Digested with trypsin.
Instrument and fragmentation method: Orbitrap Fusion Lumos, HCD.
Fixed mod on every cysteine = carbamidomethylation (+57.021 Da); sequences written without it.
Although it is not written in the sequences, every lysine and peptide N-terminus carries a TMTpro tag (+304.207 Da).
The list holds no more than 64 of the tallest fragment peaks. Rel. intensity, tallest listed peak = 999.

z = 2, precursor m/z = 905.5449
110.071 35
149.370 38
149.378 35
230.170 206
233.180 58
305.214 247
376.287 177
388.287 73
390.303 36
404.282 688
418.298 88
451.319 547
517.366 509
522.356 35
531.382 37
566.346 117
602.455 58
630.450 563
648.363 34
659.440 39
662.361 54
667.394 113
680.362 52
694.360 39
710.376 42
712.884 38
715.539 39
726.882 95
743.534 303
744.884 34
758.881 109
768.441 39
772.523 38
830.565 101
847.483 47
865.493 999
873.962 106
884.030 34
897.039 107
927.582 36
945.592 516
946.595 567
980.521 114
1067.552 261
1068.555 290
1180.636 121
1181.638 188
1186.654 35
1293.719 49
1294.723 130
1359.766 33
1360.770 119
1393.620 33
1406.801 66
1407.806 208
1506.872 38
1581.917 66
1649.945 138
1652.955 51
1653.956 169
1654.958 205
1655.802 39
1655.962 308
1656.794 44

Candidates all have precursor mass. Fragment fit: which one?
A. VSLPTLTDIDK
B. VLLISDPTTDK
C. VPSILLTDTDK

VLLISDPTTDK, option B. Matching the b and y ions to the spectrum gives 5 for A, 17 for B and 6 for C.

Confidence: 99%
Fragment assignments: whole tag = 305.214, a1 = 376.287, b1 = 404.282, y1 = 451.319, b2 = 517.366, y2 = 566.346, a3 = 602.455, b3 = 630.450, y3 = 667.394, a4 = 715.539, b4 = 743.534, y4 = 768.441, b5 = 830.565, y5-H2O = 847.483, y5 = 865.493, b6-H2O = 927.582, b6 = 945.592, b6 iso1 = 946.595, y6 = 980.521, y7 = 1067.552, y7 iso1 = 1068.555, y8 = 1180.636, y9 = 1293.719, b10 = 1359.766, y10 = 1406.801